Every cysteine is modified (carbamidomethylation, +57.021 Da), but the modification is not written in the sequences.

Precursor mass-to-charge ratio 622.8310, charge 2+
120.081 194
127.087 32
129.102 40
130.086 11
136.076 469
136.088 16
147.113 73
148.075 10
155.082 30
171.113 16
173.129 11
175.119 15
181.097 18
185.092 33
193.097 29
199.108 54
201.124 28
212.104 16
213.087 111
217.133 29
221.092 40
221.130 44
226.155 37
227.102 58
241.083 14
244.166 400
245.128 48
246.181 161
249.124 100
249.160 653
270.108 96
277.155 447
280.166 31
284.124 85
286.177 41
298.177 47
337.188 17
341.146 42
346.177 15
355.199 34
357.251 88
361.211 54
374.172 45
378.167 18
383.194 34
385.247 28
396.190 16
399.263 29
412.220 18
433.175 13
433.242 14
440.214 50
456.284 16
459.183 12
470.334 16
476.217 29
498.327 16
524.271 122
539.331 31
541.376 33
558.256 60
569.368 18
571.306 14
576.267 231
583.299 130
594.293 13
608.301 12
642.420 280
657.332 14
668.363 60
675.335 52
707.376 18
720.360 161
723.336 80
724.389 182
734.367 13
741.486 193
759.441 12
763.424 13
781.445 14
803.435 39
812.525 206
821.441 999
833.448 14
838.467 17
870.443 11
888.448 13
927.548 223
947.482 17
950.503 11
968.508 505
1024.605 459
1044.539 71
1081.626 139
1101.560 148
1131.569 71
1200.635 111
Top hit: LYFPTVYDVK - 0.99
PTMs: none
Molecular formula: C62H89N11O16
Calculated mass: 1243.6489 Da
Matched intensity: 52%
Bonds covered: 8 of 9
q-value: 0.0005
Neutral mass: 1243.647 Da
Identified fragments:
| m/z | ion |
|---|---|
| 821.441 | y7 |
| 249.160 | a2 |
| 968.508 | y8 |
| 136.076 | Y immonium |
| 277.155 | b2 |
| 576.267 | int PTVYD |
| 120.081 | F immonium |
| 724.389 | y6 |
| 246.181 | y2 |
| 524.271 | y4 |
| 147.113 | y1 |
| 1131.569 | y9 |
| 199.108 | int PT |
| 361.211 | y3 |
| 675.335 | int PTVYDV |
| 245.128 | int FP |
| 298.177 | int PTV |
| 129.102 | y1-H2O |
| 803.435 | y7-H2O |
| 280.166 | int PTV-H2O |
| 217.133 | int FP-CO |
| 201.124 | int TV |
| 378.167 | int VYD |
| 181.097 | int PT-H2O |
| 171.113 | int PT-CO |
| 346.177 | int FPT |
| 950.503 | y8-H2O |
| 130.086 | y1-NH3 |
| 173.129 | int TV-CO |

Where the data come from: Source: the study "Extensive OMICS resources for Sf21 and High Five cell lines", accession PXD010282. The study's record names Spodoptera frugiperda and Trichoplusia ni. The sample: strain: High Five; material: cells; extract: tryptic peptides, high pH reversed-phase prefractionated; method: MaxQuant Andromeda peak list, HCD FTMS. enzyme=trypsin. Charge deconvolution was applied to those fragments whose charge was readable.